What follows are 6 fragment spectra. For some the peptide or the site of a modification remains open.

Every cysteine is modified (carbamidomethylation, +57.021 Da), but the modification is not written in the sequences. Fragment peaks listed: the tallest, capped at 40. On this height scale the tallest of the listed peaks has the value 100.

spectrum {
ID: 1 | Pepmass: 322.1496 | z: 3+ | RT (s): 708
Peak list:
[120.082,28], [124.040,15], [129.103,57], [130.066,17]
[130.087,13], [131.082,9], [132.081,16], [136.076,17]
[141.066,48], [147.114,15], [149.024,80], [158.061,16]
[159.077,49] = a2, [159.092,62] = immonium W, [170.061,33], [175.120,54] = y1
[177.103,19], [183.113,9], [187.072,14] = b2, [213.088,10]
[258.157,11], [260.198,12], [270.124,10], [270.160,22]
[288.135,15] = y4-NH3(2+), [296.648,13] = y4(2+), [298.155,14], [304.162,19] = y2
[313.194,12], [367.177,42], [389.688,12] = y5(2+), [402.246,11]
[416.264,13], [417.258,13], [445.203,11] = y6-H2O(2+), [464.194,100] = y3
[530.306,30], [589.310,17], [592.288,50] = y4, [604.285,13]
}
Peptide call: GEWKCER (confidence 0.99)
Precursor error: +3.8 ppm
Matched intensity: 39%
Backbone bonds with an ion: 5 of 6
Protein match: Fibronectin (FN1, P02751)

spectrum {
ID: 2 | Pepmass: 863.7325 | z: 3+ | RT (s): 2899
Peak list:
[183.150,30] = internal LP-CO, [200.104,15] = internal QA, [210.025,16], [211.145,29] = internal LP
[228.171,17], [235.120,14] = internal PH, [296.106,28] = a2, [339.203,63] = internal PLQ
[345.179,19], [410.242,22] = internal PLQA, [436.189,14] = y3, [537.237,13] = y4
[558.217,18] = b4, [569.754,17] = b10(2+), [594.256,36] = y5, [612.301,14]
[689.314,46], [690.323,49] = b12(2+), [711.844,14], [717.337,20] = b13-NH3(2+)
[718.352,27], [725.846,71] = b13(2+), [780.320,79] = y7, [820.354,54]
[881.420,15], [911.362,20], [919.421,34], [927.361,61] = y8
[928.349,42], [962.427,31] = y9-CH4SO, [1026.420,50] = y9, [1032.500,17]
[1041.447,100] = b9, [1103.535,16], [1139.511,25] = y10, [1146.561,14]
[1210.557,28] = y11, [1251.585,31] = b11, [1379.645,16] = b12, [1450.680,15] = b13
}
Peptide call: CYPHPGSELPLQALVM[+15.9949]GEGTCEK (confidence 0.99)
Precursor error: +1.8 ppm
Matched intensity: 71%
Backbone bonds with an ion: 12 of 22
Protein match: Insulin-like growth factor-binding protein 2 (IGFBP2, P18065)

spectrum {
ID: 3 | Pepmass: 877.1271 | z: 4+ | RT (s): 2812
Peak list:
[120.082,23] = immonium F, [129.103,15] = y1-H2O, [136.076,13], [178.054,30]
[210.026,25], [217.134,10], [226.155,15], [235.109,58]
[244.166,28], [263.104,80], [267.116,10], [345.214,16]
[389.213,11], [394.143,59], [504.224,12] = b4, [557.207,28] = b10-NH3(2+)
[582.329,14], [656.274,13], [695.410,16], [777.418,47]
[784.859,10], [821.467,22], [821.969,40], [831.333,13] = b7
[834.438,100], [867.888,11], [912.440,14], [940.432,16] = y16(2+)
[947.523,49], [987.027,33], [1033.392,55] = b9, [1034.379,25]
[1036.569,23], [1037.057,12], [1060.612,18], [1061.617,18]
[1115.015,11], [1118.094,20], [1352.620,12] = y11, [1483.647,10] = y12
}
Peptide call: MRSEPDDSDPFSFDGPEIMGCTGCQIDWKK (confidence 0.60)

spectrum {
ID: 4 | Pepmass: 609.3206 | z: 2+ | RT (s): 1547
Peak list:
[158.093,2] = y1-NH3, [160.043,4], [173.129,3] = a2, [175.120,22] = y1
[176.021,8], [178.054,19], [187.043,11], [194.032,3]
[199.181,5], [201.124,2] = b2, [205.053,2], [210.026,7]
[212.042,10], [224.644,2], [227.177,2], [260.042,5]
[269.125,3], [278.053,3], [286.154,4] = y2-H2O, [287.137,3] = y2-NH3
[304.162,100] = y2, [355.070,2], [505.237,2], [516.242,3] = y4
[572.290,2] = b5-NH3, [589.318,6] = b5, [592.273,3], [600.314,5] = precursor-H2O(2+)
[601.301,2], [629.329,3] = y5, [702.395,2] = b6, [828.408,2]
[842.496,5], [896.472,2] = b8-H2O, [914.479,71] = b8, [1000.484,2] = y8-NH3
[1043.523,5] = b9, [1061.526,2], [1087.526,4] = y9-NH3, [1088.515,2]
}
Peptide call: ISTMRLPDER (confidence 0.99)
Precursor error: +2.7 ppm
Matched intensity: 70%
Backbone bonds with an ion: 5 of 9
Protein match: Insulin-like growth factor-binding protein 2 (IGFBP2, P18065)

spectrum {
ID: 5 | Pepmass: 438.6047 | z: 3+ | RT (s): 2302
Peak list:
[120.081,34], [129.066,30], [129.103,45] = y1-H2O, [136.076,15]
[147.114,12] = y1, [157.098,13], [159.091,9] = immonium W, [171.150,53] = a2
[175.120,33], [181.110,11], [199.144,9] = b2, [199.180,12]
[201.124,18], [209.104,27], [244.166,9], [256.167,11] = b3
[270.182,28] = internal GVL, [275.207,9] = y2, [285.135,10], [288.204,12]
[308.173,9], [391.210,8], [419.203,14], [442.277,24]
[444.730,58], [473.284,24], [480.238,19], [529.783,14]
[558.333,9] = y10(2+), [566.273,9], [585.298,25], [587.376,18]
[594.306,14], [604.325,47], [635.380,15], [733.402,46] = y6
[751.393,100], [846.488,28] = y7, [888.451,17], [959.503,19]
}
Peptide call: VVGVLLGSWQKK (confidence 0.99)
Precursor error: +4.2 ppm
Matched intensity: 28%
Backbone bonds with an ion: 6 of 11
Protein match: 26S proteasome non-ATPase regulatory subunit 7 (PSMD7, P51665)

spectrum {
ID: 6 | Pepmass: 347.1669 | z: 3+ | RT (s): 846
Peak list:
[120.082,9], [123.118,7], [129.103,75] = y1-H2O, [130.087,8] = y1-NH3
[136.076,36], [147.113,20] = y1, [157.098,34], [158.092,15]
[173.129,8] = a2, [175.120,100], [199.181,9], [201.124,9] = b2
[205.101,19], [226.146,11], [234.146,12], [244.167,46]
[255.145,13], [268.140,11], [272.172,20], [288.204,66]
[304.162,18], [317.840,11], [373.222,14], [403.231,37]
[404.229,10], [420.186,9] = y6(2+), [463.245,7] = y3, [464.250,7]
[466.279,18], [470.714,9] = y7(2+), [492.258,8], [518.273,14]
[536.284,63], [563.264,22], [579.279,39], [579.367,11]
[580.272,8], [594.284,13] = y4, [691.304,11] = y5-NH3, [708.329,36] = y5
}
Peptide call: VTMNMCRK (confidence 0.90)
Precursor error: +1.5 ppm
Matched intensity: 23%
Backbone bonds with an ion: 6 of 7
Protein match: Alpha-2-macroglobulin (A2M, Q7SIH1)

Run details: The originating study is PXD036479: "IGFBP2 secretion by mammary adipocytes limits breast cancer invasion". Species sampled: Homo sapiens. Experimental condition: material: conditioned medium; extract: GFP-trap immunoprecipitation after DTBP cross-linking. enzyme=trypsin. Instrument: Q Exactive HF, HCD.